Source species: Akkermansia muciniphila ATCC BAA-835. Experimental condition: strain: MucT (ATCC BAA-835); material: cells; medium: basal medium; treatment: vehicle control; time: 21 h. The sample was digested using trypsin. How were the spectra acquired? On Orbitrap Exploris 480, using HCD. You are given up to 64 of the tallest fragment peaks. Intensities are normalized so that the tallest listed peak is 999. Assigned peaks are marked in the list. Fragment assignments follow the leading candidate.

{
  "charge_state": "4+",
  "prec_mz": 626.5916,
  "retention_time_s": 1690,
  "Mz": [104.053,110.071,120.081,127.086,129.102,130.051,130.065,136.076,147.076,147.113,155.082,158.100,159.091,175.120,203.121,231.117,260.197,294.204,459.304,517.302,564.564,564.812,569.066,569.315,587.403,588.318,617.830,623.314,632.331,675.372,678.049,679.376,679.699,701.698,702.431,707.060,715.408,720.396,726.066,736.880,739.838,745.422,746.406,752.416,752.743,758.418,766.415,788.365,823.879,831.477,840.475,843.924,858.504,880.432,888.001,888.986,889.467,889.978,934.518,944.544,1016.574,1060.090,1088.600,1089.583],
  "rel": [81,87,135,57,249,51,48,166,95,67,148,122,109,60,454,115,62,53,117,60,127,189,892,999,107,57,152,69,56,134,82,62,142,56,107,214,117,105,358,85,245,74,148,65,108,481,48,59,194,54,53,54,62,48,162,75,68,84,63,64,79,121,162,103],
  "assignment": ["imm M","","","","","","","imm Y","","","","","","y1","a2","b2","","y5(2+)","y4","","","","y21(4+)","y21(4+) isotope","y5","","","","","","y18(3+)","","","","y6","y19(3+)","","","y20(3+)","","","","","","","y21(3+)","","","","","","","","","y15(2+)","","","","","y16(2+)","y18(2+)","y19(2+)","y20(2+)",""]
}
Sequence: MVPGSGSINYLRAEINVDKGKVR
Confidence in the match: 90%
PTMs: none | Elemental formula: C108H183N33O33S | Matched intensity: 53% | Backbone bonds with an ion: 10 of 22 | Protein match: Transcription termination/antitermination protein NusA (nusA, B2UQQ4) | Order not shown by the fragments: M1-V2, G6-S7, N9-V17, G20-V22